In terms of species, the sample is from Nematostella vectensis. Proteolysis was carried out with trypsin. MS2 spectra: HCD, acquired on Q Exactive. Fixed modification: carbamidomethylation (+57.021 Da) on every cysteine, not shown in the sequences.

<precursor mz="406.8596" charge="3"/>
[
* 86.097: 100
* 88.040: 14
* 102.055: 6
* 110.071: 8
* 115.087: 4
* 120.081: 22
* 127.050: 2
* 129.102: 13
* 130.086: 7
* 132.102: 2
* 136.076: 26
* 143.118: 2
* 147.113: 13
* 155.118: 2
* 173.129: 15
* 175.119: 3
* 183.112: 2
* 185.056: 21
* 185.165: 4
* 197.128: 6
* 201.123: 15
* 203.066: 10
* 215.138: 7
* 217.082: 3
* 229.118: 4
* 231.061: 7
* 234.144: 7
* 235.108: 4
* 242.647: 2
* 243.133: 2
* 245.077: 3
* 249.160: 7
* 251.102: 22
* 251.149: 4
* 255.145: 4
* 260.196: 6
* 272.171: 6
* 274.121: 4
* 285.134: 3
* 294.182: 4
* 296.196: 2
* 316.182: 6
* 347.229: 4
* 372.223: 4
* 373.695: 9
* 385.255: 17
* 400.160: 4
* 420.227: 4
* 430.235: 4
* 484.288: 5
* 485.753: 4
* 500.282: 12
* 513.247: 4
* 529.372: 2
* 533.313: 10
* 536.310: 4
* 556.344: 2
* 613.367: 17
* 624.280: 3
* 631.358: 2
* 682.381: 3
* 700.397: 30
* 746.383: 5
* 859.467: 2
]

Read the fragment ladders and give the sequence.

The precursor at m/z 406.8596 with charge 3+ has a neutral mass of 1217.557 Da.

From the C-terminus, the y series, with water plus one proton (19.018) as its origin:
y1 147.113: +128.095 = K
y2 234.144: +87.031 = S
y3 347.229: +113.085 = L/I
y4 484.288: +137.059 = H
y5 631.358: +147.070 = F
y6 746.383: +115.025 = D
y7 859.467: +113.084 = L/I
Gap from the last y ion to MH+: 359.10 = unidentified residues

That gives {359.10}LDFHLSK; these steps do not settle the rest. Any L could be I.

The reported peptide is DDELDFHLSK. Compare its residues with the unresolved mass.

Gap 359.10 -> DDE (359.096)
The whole peptide comes to 1217.556 Da, against 1217.557 measured.

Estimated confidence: high, 99%
Annotated peaks: [(86.097, "imm(L/I)"), (88.040, "a1"), (102.055, "imm(E)"), (110.071, "imm(H)"), (120.081, "imm(F)"), (129.102, "y1-H2O"), (130.086, "y1-NH3"), (147.113, "y1"), (173.129, "int. LS-CO"), (183.112, "int. LS-H2O"), (201.123, "int. LS"), (203.066, "a2"), (215.138, "int. EL-CO"), (217.082, "int. DE-CO"), (229.118, "int. LD"), (231.061, "b2"), (234.144, "y2"), (242.647, "y4^2+"), (243.133, "int. EL"), (245.077, "int. DE"), (251.149, "int. HL"), (285.134, "int. FH"), (316.182, "y5^2+"), (347.229, "y3"), (373.695, "y6^2+"), (400.160, "int. DFH"), (430.235, "y7^2+"), (484.288, "y4"), (485.753, "y8-H2O^2+"), (513.247, "int. LDFH"), (631.358, "y5"), (746.383, "y6"), (859.467, "y7")]